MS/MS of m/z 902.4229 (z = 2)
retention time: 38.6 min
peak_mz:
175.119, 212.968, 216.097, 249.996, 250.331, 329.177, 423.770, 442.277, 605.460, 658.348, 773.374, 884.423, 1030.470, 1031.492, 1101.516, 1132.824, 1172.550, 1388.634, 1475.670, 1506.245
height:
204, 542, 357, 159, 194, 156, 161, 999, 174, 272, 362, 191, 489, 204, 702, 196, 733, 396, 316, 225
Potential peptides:
#1 AGSLSSEAAQEDTN[Deamidated]GPLR [0.98]
PTMs: deamidation on N14; Formula: C72H118N22O32; Calculated monoisotopic mass: 1802.8283 Da; Explained intensity: 74%; Bonds covered: 10 of 17; Organism: Bos taurus; Order taken from the database: A1-S3, S6-E7, Q10-E11, T13-N14, G15-L17
Fragment ions: 442.28 y4, 1172.55 y11, 1101.52 y10, 1030.47 y9, 1388.63 y13, 773.37 y7, 216.10 b3, 1475.67 y14, 658.35 y6, 175.12 y1, 884.42 b10-H2O, 329.18 b4

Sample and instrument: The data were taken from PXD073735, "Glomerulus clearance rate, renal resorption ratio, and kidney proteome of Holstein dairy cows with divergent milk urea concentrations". The origin of the sample is Bos taurus. The sample: strain: German Holstein; material: kidney cortex and medulla; medium: total mixed ration, 15% crude protein. Proteolysis was carried out with trypsin. The spectra were recorded on Q Exactive HF.